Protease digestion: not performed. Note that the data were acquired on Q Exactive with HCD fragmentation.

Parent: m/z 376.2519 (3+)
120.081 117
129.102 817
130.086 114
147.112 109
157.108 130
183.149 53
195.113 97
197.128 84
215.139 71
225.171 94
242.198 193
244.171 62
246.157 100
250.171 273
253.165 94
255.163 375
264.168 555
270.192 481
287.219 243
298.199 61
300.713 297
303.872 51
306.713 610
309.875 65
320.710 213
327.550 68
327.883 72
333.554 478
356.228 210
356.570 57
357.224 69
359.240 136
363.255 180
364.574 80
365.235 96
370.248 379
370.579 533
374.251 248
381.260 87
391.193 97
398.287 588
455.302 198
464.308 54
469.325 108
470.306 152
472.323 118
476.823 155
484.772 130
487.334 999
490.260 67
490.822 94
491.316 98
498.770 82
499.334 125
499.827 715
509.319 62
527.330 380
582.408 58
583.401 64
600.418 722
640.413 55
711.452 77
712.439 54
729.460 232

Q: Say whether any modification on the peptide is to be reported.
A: No, none.

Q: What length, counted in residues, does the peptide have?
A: Length: 9 residues.

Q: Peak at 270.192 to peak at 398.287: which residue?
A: A residue mass of 128.095, that of lysine (K), matches the observed gap of 128.095.

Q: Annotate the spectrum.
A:
* 129.102 = y(1)-H2O
* 130.086 = y(1)-NH3
* 147.112 = y(1)
* 242.198 = a(2)
* 244.171 = y(4) 2+
* 253.165 = b(2)-NH3
* 255.163 = b(4)-H2O 2+
* 264.168 = b(4) 2+
* 270.192 = b(2)
* 300.713 = y(5) 2+
* 320.710 = b(5) 2+
* 356.228 = y(6)-H2O 2+
* 357.224 = y(3)-NH3
* 365.235 = y(6) 2+
* 370.248 = prec-H2O 3+
* 370.579 = prec-NH3 3+
* 374.251 = y(3)
* 381.260 = b(3)-NH3
* 398.287 = b(3)
* 455.302 = b(7) 2+
* 469.325 = y(4)-H2O
* 470.306 = y(4)-NH3
* 476.823 = y(8)-H2O 2+
* 487.334 = y(4)
* 490.822 = b(8) 2+
* 499.334 = a(4)
* 509.319 = b(4)-H2O
* 527.330 = b(4)
* 600.418 = y(5)
* 640.413 = b(5)
* 711.452 = y(6)-H2O
* 712.439 = y(6)-NH3
* 729.460 = y(6)

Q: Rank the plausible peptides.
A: RLKELLRAK - confident, 99%

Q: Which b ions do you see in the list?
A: b2, b3, b4, b5, b7 and b8.

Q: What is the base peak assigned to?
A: The identity of the m/z 487.334 peak is y(4): the last 4 residues (LRAK), charge 1+.

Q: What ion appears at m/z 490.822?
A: At m/z 490.822: b(8) 2+, corresponding to the first 8 residues (RLKELLRA), charge 2+.